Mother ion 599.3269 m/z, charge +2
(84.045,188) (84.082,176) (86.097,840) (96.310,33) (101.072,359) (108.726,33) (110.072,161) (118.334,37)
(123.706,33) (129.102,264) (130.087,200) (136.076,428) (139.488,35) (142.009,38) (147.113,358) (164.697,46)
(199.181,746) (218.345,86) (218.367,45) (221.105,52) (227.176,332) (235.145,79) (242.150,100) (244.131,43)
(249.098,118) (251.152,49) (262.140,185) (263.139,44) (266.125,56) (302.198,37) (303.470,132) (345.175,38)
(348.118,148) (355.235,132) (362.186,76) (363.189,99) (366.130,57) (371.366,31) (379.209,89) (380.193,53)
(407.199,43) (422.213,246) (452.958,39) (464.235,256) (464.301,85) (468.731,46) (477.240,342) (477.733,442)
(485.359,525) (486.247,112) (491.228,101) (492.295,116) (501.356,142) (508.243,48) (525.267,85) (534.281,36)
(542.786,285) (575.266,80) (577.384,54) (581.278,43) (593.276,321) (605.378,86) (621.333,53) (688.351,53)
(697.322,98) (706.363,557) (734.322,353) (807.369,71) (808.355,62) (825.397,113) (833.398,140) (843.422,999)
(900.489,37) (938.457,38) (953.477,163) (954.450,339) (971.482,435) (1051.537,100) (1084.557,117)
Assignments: y7 (843.422); Imm-L/I (86.097); a2 (199.181); y6 (706.363); y8-NH3 2+ (477.733); y8 (971.482); Imm-Q (101.072); y1 (147.113); y8-H2O 2+ (477.240); y8-NH3 (954.450); b2 (227.176); y5 (593.276); y9 2+ (542.786); y1-H2O (129.102); y4 (464.235); y7 2+ (422.213); y1-NH3 (130.087); Imm-E-H2O (84.045); y2 (262.140); Imm-K-NH3 (84.082); y8-H2O (953.477); Imm-H (110.072); b3 (355.235); y9 (1084.557); b4 (492.295); y8 2+ (486.247); b9 (1051.537); int(LQ) (242.150); y3 (363.189); int(LQH) (379.209); b5 (605.378); a4 (464.301); y5-H2O (575.266); int(HLE-H2O) (362.186); int(QH) (266.125); a5 (577.384); int(HLE) (380.193); y6-H2O (688.351); int(HL) (251.152); y2-H2O (244.131); y3-H2O (345.175)
Call: ILQHLETTDK (confident, 99%)
Molecular formula: C52H88N14O18 | Calculated mass: 1196.6401 Da | Cleavages seen: 9 of 9 | Protein match: Phenylalanine--tRNA ligase alpha subunit (alpha-PheRS, Q9W3J5) | Location: 9-18 | Protein's organism: Drosophila melanogaster | Neutral mass: 1196.639 Da

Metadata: Origin (species): Drosophila melanogaster. Sample conditions: material: cultured cells; medium: Schneider's Drosophila medium; time: 48 h. enzyme=trypsin. Fragmentation was carried out by HCD, with Q Exactive HF as the instrument.